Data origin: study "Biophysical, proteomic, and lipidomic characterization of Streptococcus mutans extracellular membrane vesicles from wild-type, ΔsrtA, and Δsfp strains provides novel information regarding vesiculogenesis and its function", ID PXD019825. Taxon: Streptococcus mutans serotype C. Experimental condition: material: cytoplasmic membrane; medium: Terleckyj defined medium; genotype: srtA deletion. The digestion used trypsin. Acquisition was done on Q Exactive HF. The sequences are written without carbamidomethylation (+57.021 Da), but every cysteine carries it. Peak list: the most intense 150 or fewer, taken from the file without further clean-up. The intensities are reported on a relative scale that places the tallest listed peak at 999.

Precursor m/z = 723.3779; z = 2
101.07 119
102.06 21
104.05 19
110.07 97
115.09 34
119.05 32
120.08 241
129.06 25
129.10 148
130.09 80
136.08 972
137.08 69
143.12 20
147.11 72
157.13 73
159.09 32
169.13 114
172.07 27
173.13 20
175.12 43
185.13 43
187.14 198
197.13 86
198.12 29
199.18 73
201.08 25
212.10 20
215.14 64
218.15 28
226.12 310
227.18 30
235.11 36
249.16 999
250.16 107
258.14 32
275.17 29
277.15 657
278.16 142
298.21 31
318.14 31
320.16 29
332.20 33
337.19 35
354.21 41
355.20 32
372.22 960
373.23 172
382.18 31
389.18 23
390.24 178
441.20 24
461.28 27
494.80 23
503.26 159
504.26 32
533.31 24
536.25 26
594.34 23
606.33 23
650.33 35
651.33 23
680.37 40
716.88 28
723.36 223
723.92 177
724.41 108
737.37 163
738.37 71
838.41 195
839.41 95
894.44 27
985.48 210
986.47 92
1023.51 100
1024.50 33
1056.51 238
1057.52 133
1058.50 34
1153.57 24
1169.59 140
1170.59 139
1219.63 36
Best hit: YLLAFTSFMPQK
Chance of being right: 99%
Close rivals: n/a
Calculated monoisotopic mass: 1444.7425 Da; Error: -0.8 ppm; Backbone bonds with an ion: 10 of 11; Organism: Streptococcus mutans
Peak annotations:
- y1, 147.11
- y2, 275.17
- y3, 372.22
- y4, 503.26
- y5, 650.33
- y6, 737.37
- y7, 838.41
- y8, 985.48
- y9, 1056.51
- y10, 1169.59
- b2, 277.15
- b3, 390.24
- b4, 461.28
- y1-H2O, 129.10
- y1-NH3, 130.09
- y2-NH3, 258.14
- y3-H2O, 354.21
- y3-NH3, 355.20
- b10-H2O, 1153.57
- a2, 249.16
- int LA-CO, 157.13
- int LA, 185.13
- int PQ-CO, 198.12
- int LL-CO, 199.18
- int PQ, 226.12
- int LL, 227.18
- int SF, 235.11
- int LLA, 298.21
- int LAF, 332.20
- immonium Q, 101.07
- immonium M, 104.05
- immonium F, 120.08
- immonium Y, 136.08
- immonium Y M+1, 137.08
- a2 M+1, 250.16
- b2 M+1, 278.16
- y3 M+1, 373.23
- y6 M+1, 738.37
- y7 M+1, 839.41
- y10 M+1, 1170.59